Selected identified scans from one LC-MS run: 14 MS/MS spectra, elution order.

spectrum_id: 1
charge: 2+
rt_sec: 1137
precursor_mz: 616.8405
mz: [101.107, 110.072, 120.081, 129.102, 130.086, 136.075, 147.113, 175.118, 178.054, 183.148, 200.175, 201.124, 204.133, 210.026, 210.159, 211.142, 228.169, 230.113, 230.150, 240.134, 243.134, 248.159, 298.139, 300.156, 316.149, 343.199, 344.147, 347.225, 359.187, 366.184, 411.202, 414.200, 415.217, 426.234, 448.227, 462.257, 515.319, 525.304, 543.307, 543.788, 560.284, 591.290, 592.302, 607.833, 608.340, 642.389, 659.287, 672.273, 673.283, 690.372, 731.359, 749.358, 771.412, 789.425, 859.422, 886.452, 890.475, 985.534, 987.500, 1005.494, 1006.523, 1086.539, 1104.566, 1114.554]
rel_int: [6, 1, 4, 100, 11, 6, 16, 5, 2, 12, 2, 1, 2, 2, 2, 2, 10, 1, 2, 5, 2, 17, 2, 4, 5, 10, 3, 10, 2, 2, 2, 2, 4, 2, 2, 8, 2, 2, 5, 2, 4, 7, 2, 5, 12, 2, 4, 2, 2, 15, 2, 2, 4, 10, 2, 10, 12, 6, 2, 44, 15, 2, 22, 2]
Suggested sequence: KVDTVVEDVTK [0.99]
Calculated mass: 1231.6660 Da
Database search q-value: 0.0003
Residues whose order the peaks leave open: none
Ion assignments: a1+ at 101.107 | y1-H2O+ at 129.102 | y1-NH3+ at 130.086 | y1+ at 147.113 | a2+ at 200.175 | internal TV at 201.124 | b2-H2O+ at 210.159 | b2-NH3+ at 211.142 | b2+ at 228.169 | y2-H2O+ at 230.150 | y2+ at 248.159 | internal VDT-H2O at 298.139 | internal VDT at 316.149 | b3+ at 343.199 | y3+ at 347.225 | internal VDTV at 415.217 | b4-H2O+ at 426.234 | y4+ at 462.257 | a5+ at 515.319 | b5-H2O+ at 525.304 | b5+ at 543.307 | b10++ at 543.788 | y5+ at 591.290 | parent-H2O++ at 607.833 | b6+ at 642.389 | y6+ at 690.372 | b7+ at 771.412 | y7+ at 789.425 | b8+ at 886.452 | y8+ at 890.475 | b9+ at 985.534 | y9-H2O+ at 987.500 | y9+ at 1005.494 | b10+ at 1086.539 | y10+ at 1104.566

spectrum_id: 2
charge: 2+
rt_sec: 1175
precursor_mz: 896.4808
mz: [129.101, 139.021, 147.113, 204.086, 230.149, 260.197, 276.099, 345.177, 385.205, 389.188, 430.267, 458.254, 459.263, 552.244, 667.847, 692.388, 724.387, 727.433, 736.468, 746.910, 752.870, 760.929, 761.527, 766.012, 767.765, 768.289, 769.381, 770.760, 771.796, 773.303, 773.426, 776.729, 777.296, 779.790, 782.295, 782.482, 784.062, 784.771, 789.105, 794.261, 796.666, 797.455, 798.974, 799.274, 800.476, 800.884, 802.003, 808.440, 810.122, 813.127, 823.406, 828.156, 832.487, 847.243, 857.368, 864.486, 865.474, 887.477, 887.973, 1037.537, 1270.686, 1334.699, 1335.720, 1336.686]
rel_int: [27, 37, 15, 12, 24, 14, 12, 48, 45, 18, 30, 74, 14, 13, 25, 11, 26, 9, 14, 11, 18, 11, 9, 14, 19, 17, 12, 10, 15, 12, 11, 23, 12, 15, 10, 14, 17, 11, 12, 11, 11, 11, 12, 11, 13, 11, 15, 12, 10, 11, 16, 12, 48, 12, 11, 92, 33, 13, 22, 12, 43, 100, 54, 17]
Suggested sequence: TKDIPSLKDM[Oxidation]TNTAIK [0.90]
Calculated mass: 1790.9448 Da
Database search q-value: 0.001
Residues whose order the peaks leave open: T1-K2, P5-L7, K8-A14
Ion assignments: y1-H2O+ at 129.101 | y1+ at 147.113 | b2+ at 230.149 | y2+ at 260.197 | b3+ at 345.177 | a4+ at 430.267 | b4+ at 458.254 | y12++ at 667.847 | y13++ at 724.387 | parent-CH4SO++ at 864.486 | parent-H2O++ at 887.477 | parent-NH3++ at 887.973 | y9+ at 1037.537 | y12+ at 1334.699

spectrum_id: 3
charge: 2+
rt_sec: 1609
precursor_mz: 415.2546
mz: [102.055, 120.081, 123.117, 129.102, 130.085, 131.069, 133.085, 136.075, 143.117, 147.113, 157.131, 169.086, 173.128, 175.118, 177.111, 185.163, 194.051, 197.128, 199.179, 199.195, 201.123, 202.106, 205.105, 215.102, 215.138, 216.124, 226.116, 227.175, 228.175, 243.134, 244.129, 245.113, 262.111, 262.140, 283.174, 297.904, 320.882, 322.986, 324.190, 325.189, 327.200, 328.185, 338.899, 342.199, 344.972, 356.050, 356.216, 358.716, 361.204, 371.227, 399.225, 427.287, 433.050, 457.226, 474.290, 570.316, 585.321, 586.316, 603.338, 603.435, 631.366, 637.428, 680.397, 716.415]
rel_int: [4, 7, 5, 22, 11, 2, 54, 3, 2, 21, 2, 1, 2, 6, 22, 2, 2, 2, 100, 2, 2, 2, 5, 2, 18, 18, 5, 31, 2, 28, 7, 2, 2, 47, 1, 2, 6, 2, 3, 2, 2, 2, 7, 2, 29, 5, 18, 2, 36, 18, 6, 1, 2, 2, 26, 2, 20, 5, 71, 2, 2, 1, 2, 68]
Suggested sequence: ILEIVDK [0.99]
Calculated mass: 828.4957 Da
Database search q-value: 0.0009
Residues whose order the peaks leave open: none
Ion assignments: imm E at 102.055 | y1-H2O+ at 129.102 | y1-NH3+ at 130.085 | y1+ at 147.113 | a2+ at 199.179 | internal VD at 215.102 | internal LE-CO at 215.138 | b2+ at 227.175 | internal LE at 243.134 | y2-H2O+ at 244.129 | y2-NH3+ at 245.113 | y2+ at 262.140 | internal EIV-H2O at 324.190 | internal IVD at 328.185 | internal EIV at 342.199 | b3+ at 356.216 | y6++ at 358.716 | y3+ at 361.204 | internal EIVD at 457.226 | y4+ at 474.290 | y5-H2O+ at 585.321 | y5-NH3+ at 586.316 | y5+ at 603.338 | y6+ at 716.415

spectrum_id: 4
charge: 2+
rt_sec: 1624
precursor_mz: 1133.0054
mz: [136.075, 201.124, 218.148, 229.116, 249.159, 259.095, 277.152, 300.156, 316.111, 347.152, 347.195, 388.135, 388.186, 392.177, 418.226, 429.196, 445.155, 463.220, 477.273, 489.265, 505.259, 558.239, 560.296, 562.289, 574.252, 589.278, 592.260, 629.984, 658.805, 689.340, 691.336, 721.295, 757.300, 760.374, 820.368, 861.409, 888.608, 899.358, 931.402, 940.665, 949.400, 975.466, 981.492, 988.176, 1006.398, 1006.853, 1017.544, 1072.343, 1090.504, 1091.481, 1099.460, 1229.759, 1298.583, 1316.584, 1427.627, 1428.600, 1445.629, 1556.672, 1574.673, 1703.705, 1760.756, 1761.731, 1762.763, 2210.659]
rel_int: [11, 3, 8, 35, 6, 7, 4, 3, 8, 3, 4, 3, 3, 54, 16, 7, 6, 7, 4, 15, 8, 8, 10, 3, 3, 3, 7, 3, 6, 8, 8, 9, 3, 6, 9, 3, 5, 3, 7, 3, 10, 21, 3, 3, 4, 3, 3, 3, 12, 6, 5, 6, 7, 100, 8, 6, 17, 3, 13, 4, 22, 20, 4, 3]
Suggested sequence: VEYLGEEEPEDGGTAEAAAEAK [0.99]
Calculated mass: 2263.9968 Da
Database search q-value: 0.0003
Residues whose order the peaks leave open: V1-E2, P9-E10, A21-K22
Ion assignments: imm Y at 136.075 | a2+ at 201.124 | y2+ at 218.148 | b2+ at 229.116 | internal YL-CO at 249.159 | internal YL at 277.152 | internal GEE at 316.111 | y3+ at 347.195 | internal EEE at 388.135 | b3+ at 392.177 | y4+ at 418.226 | internal LGEE at 429.196 | internal GEEE at 445.155 | y5+ at 489.265 | b4+ at 505.259 | y6+ at 560.296 | b5+ at 562.289 | y14++ at 658.805 | y7+ at 689.340 | b6+ at 691.336 | y8+ at 760.374 | b7+ at 820.368 | y9+ at 861.409 | b8-H2O+ at 931.402 | b8+ at 949.400 | y11+ at 975.466 | y12+ at 1090.504 | y14-H2O+ at 1298.583 | y14+ at 1316.584 | y15-H2O+ at 1427.627 | y15-NH3+ at 1428.600 | y15+ at 1445.629 | y16-H2O+ at 1556.672 | y16+ at 1574.673 | y17+ at 1703.705 | y18+ at 1760.756

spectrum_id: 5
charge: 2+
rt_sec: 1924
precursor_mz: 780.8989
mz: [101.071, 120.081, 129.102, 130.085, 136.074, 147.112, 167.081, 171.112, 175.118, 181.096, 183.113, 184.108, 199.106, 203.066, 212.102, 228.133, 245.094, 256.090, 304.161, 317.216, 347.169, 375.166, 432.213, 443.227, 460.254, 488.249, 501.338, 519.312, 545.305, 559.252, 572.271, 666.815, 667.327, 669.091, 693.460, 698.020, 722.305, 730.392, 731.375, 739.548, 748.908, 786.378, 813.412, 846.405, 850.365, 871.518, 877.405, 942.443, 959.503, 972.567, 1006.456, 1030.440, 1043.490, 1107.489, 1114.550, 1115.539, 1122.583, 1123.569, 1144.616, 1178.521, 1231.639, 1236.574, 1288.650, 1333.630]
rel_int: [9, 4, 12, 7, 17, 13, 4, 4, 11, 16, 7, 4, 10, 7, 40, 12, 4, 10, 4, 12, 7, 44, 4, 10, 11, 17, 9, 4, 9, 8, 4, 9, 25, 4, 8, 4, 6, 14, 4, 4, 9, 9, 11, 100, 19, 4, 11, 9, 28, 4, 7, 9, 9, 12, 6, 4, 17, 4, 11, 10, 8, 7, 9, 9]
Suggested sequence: INPNYLPDDTASIK [0.90]
Calculated mass: 1559.7831 Da
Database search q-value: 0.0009
Residues whose order the peaks leave open: I1-N2, P3-N4, P7-D9, T10-I13
Ion assignments: y1-H2O+ at 129.102 | y1-NH3+ at 130.085 | imm Y at 136.074 | y1+ at 147.112 | b2+ at 228.133 | internal PNY at 375.166 | internal PNYL at 488.249 | y5+ at 519.312 | y12++ at 667.327 | y8+ at 846.405 | y9+ at 959.503 | y10+ at 1122.583

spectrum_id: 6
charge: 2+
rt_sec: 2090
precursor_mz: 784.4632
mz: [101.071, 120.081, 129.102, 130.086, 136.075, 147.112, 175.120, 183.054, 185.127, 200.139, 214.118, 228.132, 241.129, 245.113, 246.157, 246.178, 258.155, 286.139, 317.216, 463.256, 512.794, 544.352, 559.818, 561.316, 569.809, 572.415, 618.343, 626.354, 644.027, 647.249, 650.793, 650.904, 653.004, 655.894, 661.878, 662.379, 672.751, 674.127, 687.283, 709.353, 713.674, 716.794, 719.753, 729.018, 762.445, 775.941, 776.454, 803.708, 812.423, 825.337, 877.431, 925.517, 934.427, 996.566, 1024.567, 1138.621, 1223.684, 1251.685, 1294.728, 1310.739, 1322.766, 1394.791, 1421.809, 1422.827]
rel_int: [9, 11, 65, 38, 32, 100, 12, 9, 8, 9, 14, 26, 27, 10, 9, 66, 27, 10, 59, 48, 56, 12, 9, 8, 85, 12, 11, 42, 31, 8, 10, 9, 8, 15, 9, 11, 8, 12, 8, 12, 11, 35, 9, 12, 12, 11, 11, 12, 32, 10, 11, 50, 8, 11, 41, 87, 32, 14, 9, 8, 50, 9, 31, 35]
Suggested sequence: TRPQTVEIVNIAVK [0.99]
Calculated mass: 1566.9093 Da
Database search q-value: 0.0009
Residues whose order the peaks leave open: T1-R2, P3-E7
Ion assignments: imm Q at 101.071 | y1-H2O+ at 129.102 | y1-NH3+ at 130.086 | y1+ at 147.112 | internal IA at 185.127 | internal NI-CO at 200.139 | internal VN at 214.118 | internal NI at 228.132 | b2-NH3+ at 241.129 | y2+ at 246.178 | b2+ at 258.155 | y3+ at 317.216 | b8++ at 463.256 | b9++ at 512.794 | y5+ at 544.352 | b10++ at 569.809 | b11++ at 626.354 | y12++ at 655.894 | b12++ at 661.878 | b12++ iso1 at 662.379 | parent-NH3++ at 775.941 | b7+ at 812.423 | b8+ at 925.517 | b9+ at 1024.567 | b10+ at 1138.621 | b11+ at 1251.685 | b12+ at 1322.766 | b13+ at 1421.809

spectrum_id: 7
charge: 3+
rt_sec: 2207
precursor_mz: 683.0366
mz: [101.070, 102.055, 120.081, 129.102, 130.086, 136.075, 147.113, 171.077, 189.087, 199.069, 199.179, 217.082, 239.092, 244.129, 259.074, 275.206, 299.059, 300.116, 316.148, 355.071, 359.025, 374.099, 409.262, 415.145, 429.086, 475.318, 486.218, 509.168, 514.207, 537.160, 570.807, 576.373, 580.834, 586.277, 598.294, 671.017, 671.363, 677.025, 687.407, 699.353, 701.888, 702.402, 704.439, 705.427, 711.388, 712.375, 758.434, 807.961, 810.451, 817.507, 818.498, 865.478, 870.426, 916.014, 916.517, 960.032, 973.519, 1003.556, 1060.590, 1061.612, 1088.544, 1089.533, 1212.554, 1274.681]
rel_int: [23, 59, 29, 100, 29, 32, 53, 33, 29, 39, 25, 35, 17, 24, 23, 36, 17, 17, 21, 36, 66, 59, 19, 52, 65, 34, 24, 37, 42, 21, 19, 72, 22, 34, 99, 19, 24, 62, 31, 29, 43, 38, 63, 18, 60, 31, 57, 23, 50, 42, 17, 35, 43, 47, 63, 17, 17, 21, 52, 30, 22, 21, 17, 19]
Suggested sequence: ESTDVIKDVGGELQTSIKK [0.99]
Calculated mass: 2046.0845 Da
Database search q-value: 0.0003
Residues whose order the peaks leave open: E1-S2, D8-V9, G11-E12, S16-I17
Ion assignments: imm Q at 101.070 | a1+ at 102.055 | y1-H2O+ at 129.102 | y1-NH3+ at 130.086 | y1+ at 147.113 | a2+ at 189.087 | b2-H2O+ at 199.069 | b2+ at 217.082 | internal KD at 244.129 | y2+ at 275.206 | b3-H2O+ at 300.116 | internal TDV at 316.148 | y7++ at 409.262 | b4-H2O+ at 415.145 | y4+ at 475.318 | b5-H2O+ at 514.207 | y5+ at 576.373 | parent-H2O+++ at 677.025 | y6-NH3+ at 687.407 | y13++ at 701.888 | y6+ at 704.439 | y14++ at 758.434 | y15++ at 807.961 | y7+ at 817.507 | y16++ at 865.478 | b8-H2O+ at 870.426 | y17++ at 916.014 | y17++ iso1 at 916.517 | y9+ at 1003.556 | y10+ at 1060.590 | b12-H2O+ at 1212.554 | y12+ at 1274.681

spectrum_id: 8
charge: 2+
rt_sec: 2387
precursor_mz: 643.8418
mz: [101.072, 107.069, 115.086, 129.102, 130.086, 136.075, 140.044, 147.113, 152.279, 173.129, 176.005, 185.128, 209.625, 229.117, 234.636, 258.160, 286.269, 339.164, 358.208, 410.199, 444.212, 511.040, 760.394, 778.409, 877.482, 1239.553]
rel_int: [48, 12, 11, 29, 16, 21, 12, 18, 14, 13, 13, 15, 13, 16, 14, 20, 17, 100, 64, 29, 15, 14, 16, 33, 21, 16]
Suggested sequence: [Gln->pyro-Glu]-QVQAVQQFEVK [0.90]
Calculated mass: 1285.6667 Da
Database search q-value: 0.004
Residues whose order the peaks leave open: Q1-Q3, Q6-V10
Ion assignments: imm Q at 101.072 | y1-H2O+ at 129.102 | y1-NH3+ at 130.086 | y1+ at 147.113 | b3+ at 339.164 | b4+ at 410.199 | y6-H2O+ at 760.394 | y6+ at 778.409 | y7+ at 877.482

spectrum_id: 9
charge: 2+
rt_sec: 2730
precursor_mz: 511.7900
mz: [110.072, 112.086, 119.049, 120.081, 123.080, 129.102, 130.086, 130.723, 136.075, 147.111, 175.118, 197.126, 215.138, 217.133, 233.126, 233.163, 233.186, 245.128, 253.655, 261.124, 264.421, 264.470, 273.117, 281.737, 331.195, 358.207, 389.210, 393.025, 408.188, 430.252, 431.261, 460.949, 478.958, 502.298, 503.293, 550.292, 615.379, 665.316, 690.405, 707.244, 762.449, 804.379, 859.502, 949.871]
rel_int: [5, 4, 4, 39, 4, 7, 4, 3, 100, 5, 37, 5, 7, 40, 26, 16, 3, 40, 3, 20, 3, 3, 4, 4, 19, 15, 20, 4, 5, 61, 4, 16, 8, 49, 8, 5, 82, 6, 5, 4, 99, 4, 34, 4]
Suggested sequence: YPFLLVDR [0.90]
Calculated mass: 1021.5597 Da
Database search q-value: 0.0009
Residues whose order the peaks leave open: V6-D7
Ion assignments: imm R-NH3 at 112.086 | imm F at 120.081 | imm Y at 136.075 | y1+ at 175.118 | internal PF-CO at 217.133 | a2+ at 233.126 | internal PF at 245.128 | b2+ at 261.124 | y2-NH3+ at 273.117 | y3+ at 389.210 | b3+ at 408.188 | y7++ at 430.252 | y4+ at 502.298 | y5+ at 615.379 | y6+ at 762.449 | y7+ at 859.502

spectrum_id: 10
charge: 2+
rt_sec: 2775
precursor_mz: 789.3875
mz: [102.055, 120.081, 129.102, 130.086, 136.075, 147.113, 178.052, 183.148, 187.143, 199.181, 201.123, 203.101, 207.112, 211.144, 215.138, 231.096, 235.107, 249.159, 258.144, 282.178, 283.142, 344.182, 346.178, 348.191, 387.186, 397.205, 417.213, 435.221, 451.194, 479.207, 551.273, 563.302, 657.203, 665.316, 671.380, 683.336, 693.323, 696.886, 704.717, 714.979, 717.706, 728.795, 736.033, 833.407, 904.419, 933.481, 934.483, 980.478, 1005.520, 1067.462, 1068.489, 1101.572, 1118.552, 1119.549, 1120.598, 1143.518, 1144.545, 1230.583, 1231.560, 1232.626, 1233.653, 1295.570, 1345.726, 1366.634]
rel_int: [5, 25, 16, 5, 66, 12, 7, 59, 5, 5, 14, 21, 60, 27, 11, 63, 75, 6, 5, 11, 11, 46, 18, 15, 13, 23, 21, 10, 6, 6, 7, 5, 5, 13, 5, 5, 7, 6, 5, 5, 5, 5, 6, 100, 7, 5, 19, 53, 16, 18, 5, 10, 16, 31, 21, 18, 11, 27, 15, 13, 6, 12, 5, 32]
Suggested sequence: AYLSYFPANFQEK [0.99]
Calculated mass: 1576.7562 Da
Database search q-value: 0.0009
Residues whose order the peaks leave open: A1-Y2, P7-A8, F10-E12
Ion assignments: imm E at 102.055 | imm F at 120.081 | y1-H2O+ at 129.102 | y1-NH3+ at 130.086 | imm Y at 136.075 | y1+ at 147.113 | internal LS at 201.123 | a2+ at 207.112 | b2+ at 235.107 | y2-H2O+ at 258.144 | b3+ at 348.191 | y3-NH3+ at 387.186 | y7++ at 417.213 | b4+ at 435.221 | y4+ at 551.273 | y5+ at 665.316 | y7+ at 833.407 | y8+ at 980.478 | y10+ at 1230.583

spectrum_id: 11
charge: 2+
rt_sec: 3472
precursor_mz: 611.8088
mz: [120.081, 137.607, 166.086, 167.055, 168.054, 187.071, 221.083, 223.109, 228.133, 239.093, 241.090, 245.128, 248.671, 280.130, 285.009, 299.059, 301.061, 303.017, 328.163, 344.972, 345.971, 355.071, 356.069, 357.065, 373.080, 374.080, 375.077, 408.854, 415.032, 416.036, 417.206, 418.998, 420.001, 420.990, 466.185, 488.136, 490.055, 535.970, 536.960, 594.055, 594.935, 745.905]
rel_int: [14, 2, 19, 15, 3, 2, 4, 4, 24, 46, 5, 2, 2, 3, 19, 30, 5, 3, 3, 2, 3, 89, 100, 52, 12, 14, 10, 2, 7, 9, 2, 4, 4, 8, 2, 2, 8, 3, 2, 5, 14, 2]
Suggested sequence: LNIPFTAGEGGF [0.90]
Calculated mass: 1221.6030 Da
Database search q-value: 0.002
Residues whose order the peaks leave open: L1-N2, I3-A7, G8-E9
Ion assignments: imm F at 120.081 | y1+ at 166.086 | y2+ at 223.109 | b2+ at 228.133 | y3+ at 280.130 | y5+ at 466.185

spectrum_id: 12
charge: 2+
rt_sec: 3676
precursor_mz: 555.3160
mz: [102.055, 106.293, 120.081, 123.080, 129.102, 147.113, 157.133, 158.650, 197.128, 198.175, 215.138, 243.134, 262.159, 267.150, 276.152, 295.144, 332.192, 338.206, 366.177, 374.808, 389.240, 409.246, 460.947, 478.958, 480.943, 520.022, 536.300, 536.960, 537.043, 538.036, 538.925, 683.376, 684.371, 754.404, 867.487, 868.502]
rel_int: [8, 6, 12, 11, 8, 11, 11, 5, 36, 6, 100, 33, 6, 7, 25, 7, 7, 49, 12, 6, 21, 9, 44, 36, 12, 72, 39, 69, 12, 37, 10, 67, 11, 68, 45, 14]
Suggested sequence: ELLAFFLEK [0.99]
Calculated mass: 1108.6168 Da
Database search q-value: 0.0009
Residues whose order the peaks leave open: E1-L2
Ion assignments: a1+ at 102.055 | imm F at 120.081 | y1-H2O+ at 129.102 | y1+ at 147.113 | a2+ at 215.138 | b2+ at 243.134 | internal FF-CO at 267.150 | y2+ at 276.152 | internal FF at 295.144 | internal LAF at 332.192 | b3-H2O+ at 338.206 | internal AFF at 366.177 | y3+ at 389.240 | b4-H2O+ at 409.246 | y4+ at 536.300 | y5+ at 683.376 | y6+ at 754.404 | y7+ at 867.487

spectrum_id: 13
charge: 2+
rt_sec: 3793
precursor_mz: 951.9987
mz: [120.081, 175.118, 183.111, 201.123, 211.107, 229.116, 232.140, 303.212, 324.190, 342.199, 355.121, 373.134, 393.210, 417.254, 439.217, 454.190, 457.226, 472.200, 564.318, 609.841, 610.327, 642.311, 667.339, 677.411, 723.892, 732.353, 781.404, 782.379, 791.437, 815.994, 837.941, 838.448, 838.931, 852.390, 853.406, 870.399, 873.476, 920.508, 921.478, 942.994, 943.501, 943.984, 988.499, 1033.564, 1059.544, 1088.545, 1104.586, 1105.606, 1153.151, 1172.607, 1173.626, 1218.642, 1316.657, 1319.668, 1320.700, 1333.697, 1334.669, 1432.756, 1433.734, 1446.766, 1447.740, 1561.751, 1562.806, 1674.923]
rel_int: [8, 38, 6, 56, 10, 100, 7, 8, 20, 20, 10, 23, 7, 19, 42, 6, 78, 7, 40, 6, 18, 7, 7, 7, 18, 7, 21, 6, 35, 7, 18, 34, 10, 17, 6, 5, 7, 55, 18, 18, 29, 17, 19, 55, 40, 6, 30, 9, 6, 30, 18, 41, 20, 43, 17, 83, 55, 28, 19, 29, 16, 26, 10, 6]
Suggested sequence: EVLDIDNAIENIFNKR [0.99]
Calculated mass: 1901.9847 Da
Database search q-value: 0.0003
Residues whose order the peaks leave open: E1-V2, N7-A8
Ion assignments: imm F at 120.081 | y1+ at 175.118 | a2+ at 201.123 | b2-H2O+ at 211.107 | b2+ at 229.116 | y2+ at 303.212 | b3-H2O+ at 324.190 | b3+ at 342.199 | y3+ at 417.254 | b4-H2O+ at 439.217 | b4+ at 457.226 | y4+ at 564.318 | y10++ at 609.841 | y11++ at 667.339 | y5+ at 677.411 | y12++ at 723.892 | y13++ at 781.404 | y6+ at 791.437 | y14++ at 837.941 | y14++ iso1 at 838.448 | b8-NH3+ at 853.406 | y7+ at 920.508 | parent-H2O++ at 942.994 | parent-NH3++ at 943.501 | y8+ at 1033.564 | y10+ at 1218.642 | y11-NH3+ at 1316.657 | y11+ at 1333.697 | y12+ at 1446.766

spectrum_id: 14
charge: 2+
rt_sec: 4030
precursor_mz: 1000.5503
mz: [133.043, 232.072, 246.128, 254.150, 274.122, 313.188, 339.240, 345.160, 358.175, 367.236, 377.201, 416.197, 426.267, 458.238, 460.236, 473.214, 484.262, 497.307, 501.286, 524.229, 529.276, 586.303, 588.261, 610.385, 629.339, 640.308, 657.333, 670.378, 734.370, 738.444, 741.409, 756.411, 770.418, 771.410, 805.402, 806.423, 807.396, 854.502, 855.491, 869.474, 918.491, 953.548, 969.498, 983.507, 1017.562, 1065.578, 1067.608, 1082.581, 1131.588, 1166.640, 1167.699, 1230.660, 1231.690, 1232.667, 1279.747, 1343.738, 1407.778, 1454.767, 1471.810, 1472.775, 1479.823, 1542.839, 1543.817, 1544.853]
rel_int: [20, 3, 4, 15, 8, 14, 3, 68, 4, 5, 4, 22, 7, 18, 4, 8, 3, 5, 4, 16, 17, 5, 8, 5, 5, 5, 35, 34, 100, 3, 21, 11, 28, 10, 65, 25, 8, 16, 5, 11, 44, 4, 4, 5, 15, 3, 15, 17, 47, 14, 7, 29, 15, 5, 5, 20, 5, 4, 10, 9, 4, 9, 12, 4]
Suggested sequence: IAC[Carbamidomethyl]LAQLVNVIAPIM[Oxidation]TEK [0.99]
Calculated mass: 1999.0846 Da
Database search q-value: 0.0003
Residues whose order the peaks leave open: I1-C3, P13-I14, T16-K18
Ion assignments: imm C(cam) at 133.043 | internal AC[Carbamidomethyl] at 232.072 | internal C[Carbamidomethyl]L at 274.122 | b3+ at 345.160 | internal PIM[Oxidation] at 358.175 | y3+ at 377.201 | internal LAQL at 426.267 | b4+ at 458.238 | y4-CH4SO+ at 460.236 | internal C[Carbamidomethyl]LAQ at 473.214 | y4+ at 524.229 | b5+ at 529.276 | internal PIM[Oxidation]TE at 588.261 | a6+ at 629.339 | b6-NH3+ at 640.308 | b6+ at 657.333 | y6+ at 734.370 | y7-CH4SO+ at 741.409 | b7+ at 770.418 | y7+ at 805.402 | b8+ at 869.474 | y8+ at 918.491 | b9+ at 983.507 | y9+ at 1017.562 | b10-NH3+ at 1065.578 | b10+ at 1082.581 | y10+ at 1131.588 | y11+ at 1230.660 | y12-CH4SO+ at 1279.747 | y12+ at 1343.738 | y13-NH3+ at 1454.767 | y13+ at 1471.810 | y14+ at 1542.839

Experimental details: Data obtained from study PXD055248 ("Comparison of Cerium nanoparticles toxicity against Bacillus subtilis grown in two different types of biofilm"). Biological source: Bacillus subtilis. The study compares the proteome of Bacillus subtilis grown in two biofilm modes, pellicle biofilm and swarming, and the bacterial response to cerium oxide and SiO2 nanoparticles at high and low concentrations in each mode. Shotgun proteomics was used to find differences linked to growth mode, such as sporulation, and to nanoparticle exposure, such as iron homeostasis. Cell pellets lysed in urea/CTAB buffer, proteins embedded in photopolymerised polyacrylamide plugs, reduced, alkylated, in-gel trypsin digestion; nanoLC C18 (nanoACQUITY) coupled to Q Exactive Plus, positive mode, top-10 data-dependent HCD. Experimental condition: strain: NCIB3610. The enzyme used for digestion was trypsin.